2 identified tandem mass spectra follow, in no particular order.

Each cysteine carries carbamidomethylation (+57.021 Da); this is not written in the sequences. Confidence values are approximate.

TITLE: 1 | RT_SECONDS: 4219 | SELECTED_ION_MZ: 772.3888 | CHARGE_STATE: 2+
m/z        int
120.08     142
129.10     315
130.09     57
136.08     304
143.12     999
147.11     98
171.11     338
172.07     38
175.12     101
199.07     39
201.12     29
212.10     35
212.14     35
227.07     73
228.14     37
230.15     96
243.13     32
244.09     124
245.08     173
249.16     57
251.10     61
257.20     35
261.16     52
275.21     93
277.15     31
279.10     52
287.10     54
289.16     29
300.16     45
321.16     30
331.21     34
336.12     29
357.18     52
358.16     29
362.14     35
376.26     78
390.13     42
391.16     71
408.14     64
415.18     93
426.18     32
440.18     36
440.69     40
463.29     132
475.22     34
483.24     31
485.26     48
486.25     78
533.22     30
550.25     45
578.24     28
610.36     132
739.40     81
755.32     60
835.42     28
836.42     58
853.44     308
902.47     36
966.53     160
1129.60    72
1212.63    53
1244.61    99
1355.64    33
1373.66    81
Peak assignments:
y1: 147.11
y2: 275.21
y3: 376.26
y4: 463.29
y5: 610.36
y6: 739.40
y7: 853.44
y8: 966.53
y9: 1129.60
y10: 1244.61
y11: 1373.66
b2: 171.11
b3: 300.16
b4: 415.18
b5: 578.24
y1-H2O: 129.10
y1-NH3: 130.09
y2-H2O: 257.20
y7-NH3: 836.42
y11-H2O: 1355.64
a2: 143.12
a5: 550.25
internal-TK-H2O: 212.14
internal-ED-H2O: 227.07
internal-IN: 228.14
internal-TK: 230.15
internal-IE: 243.13
internal-NE: 244.09
internal-ED: 245.08
internal-YI-CO: 249.16
internal-DY-CO: 251.10
internal-YI: 277.15
internal-DY: 279.10
internal-INE: 357.18
internal-IED: 358.16
internal-EDY-H2O: 390.13
internal-NEF: 391.16
internal-EDY: 408.14
immonium F: 120.08
immonium Y: 136.08
Possible peptides: {"GIEDYINEFSTKK": 0.99}
Mass error: +4.2 ppm
Bonds covered: 11 of 12
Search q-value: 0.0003

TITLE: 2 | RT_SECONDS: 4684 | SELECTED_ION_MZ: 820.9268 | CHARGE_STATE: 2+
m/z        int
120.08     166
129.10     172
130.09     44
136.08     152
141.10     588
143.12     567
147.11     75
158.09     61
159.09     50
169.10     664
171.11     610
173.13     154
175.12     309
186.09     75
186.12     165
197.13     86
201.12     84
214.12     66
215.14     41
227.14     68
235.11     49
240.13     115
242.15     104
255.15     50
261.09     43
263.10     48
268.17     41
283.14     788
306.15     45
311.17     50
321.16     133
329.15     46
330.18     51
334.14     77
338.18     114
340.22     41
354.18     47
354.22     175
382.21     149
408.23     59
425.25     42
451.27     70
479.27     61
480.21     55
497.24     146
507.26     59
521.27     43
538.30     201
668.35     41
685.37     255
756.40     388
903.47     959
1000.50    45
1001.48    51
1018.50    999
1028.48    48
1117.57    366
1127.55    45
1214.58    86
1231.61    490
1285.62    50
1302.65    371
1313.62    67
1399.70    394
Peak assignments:
y1: 175.12
y2: 338.18
y4: 538.30
y5: 685.37
y6: 756.40
y7: 903.47
y8: 1018.50
y9: 1117.57
y10: 1231.61
y11: 1302.65
y12: 1399.70
b2: 171.11
b3: 242.15
y1-NH3: 158.09
y2-NH3: 321.16
y4-NH3: 521.27
y5-NH3: 668.35
y8-H2O: 1000.50
y8-NH3: 1001.48
y10-NH3: 1214.58
y11-NH3: 1285.62
b6-NH3: 507.26
a2: 143.12
internal-AP-CO: 141.10
internal-AP: 169.10
internal-SL-CO: 173.13
internal-AN: 186.09
internal-NV-CO: 186.12
internal-SL: 201.12
internal-NV: 214.12
internal-FS: 235.11
internal-APA: 240.13
internal-DF: 263.10
internal-PAN: 283.14
internal-AFS: 306.15
internal-NVD: 329.15
internal-DFA: 334.14
internal-APAN: 354.18
internal-PANV: 382.21
internal-PANVD: 497.24
immonium F: 120.08
immonium Y: 136.08
Possible peptides: {"GLAPANVDFAFSLYR": 0.99}
Mass error: +2.0 ppm
Bonds covered: 12 of 14
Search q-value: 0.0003

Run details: Enzyme used for proteolysis: trypsin. Fragmentation by HCD; spectra measured on Q Exactive.